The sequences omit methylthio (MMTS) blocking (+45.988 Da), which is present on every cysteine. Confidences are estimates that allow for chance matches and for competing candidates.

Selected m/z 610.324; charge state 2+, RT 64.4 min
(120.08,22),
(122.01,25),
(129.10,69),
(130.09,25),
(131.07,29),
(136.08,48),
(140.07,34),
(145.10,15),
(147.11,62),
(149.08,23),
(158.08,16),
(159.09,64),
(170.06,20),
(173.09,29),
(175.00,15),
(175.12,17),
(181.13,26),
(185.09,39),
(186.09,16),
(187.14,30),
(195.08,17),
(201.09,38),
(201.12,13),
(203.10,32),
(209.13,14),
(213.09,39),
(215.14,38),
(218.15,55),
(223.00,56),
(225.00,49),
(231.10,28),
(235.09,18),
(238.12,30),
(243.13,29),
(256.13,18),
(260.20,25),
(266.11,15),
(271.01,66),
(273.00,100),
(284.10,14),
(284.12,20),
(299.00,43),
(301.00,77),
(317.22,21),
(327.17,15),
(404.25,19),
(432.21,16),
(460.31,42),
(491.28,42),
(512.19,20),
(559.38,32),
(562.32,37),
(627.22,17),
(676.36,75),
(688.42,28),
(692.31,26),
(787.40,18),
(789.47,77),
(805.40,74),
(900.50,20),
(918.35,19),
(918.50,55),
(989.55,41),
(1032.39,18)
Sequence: ETAETEVSLLK (99%)
Mods: none | Chemical formula: C52H90N12O21 | Calculated monoisotopic mass: 1218.6343 Da | Cleavages seen: 7 of 10 | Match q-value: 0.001 | Protein: Uncharacterized protein (AXG93_903s1110, A0A176VZB9) | Location: 1227-1237 | Taxon: Marchantia polymorpha | Precursor neutral mass: 1218.633 Da
Annotated peaks:
(120.08,22) ?,
(122.01,25) ?,
(129.10,69) y1-18,
(130.09,25) y1-17,
(131.07,29) ?,
(136.08,48) ?,
(140.07,34) ?,
(145.10,15) ?,
(147.11,62) y1,
(149.08,23) ?,
(158.08,16) ?,
(159.09,64) ?,
(170.06,20) ?,
(173.09,29) ?,
(175.00,15) ?,
(175.12,17) ?,
(181.13,26) ?,
(185.09,39) ?,
(186.09,16) ?,
(187.14,30) ?,
(195.08,17) ?,
(201.09,38) ?,
(201.12,13) ?,
(203.10,32) a2,
(209.13,14) ?,
(213.09,39) b2-18,
(215.14,38) ?,
(218.15,55) ?,
(223.00,56) ?,
(225.00,49) ?,
(231.10,28) b2,
(235.09,18) ?,
(238.12,30) ?,
(243.13,29) ?,
(256.13,18) ?,
(260.20,25) y2,
(266.11,15) ?,
(271.01,66) ?,
(273.00,100) ?,
(284.10,14) ?,
(284.12,20) b3-18,
(299.00,43) ?,
(301.00,77) ?,
(317.22,21) ?,
(327.17,15) ?,
(404.25,19) ?,
(432.21,16) ?,
(460.31,42) y4,
(491.28,42) ?,
(512.19,20) ?,
(559.38,32) y5,
(562.32,37) ?,
(627.22,17) ?,
(676.36,75) ?,
(688.42,28) y6,
(692.31,26) ?,
(787.40,18) ?,
(789.47,77) y7,
(805.40,74) ?,
(900.50,20) y8-18,
(918.35,19) ?,
(918.50,55) ?,
(989.55,41) y9,
(1032.39,18) ?
Looks chimeric with: CCLENASSVAK [z=2] - y2 218.15; b2 299.00; y3 317.22; y4 404.25; y5 491.28; y6 562.32; y7 676.36; y8 805.40

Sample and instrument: Sample species: Marchantia polymorpha. For digestion, trypsin was used. Peptides were fragmented with HCD and the spectra were recorded on Orbitrap Exploris 480.